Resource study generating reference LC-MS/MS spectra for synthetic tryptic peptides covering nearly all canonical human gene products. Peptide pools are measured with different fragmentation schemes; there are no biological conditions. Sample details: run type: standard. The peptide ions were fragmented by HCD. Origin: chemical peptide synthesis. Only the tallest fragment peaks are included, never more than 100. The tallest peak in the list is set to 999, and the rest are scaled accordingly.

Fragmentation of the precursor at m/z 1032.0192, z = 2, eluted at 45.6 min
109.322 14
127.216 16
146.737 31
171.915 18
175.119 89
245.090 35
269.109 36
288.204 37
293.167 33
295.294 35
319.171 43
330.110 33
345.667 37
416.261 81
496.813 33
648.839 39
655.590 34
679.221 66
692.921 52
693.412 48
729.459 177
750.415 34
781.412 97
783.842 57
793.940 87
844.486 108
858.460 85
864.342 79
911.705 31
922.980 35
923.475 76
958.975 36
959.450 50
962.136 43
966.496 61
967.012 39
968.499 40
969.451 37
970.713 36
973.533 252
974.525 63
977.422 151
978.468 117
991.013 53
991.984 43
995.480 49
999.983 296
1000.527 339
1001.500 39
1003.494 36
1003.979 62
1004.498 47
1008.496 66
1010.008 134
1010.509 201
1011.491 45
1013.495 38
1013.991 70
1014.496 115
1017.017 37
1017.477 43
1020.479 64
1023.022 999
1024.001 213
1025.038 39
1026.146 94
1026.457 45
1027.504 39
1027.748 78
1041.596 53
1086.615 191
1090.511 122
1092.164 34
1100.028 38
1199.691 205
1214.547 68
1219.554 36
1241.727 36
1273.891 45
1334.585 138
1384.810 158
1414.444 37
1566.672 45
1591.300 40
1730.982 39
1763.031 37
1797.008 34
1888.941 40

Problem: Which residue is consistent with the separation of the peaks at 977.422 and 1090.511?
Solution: The gap comes to 113.089. The residue that fits is leucine or isoleucine (L/I), residue mass 113.084.

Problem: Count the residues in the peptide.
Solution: 18 amino acid residues.

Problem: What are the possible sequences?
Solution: MSEESDGKLIEDSLIQLR
Match confidence: 0.99

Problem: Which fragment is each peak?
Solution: precursor-H2O++ 1023.02, y(8) 973.53, y(10) 1199.69, y(9) 1086.62, y(6) 729.46, y(12) 1384.81, b(9) 977.42, b(12) 1334.59, b(10) 1090.51, y(7) 844.49, y(1) 175.12, y(14)++ 793.94, y(15)++ 858.46, y(3) 416.26, b(8) 864.34, y(16)++ M+1 923.48, b(6) 679.22, y(17)++ 966.50, y(12)++ 692.92, b(17) 1888.94, y(2) 288.20, b(11) 1219.55, y(16)++ 922.98, y(13)++ 750.42, b(3)-H2O 330.11

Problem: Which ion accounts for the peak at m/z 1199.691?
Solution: At m/z 1199.691: y(10), corresponding to the last 10 residues (LIEDSLIQLR), charge 1+.

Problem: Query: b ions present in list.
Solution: b6, b8, b9, b10, b11, b12 and b17.

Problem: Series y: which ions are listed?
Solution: y1, y2, y3, y6, y7, y8, y9, y10, y12, y13, y14, y15, y16 and y17.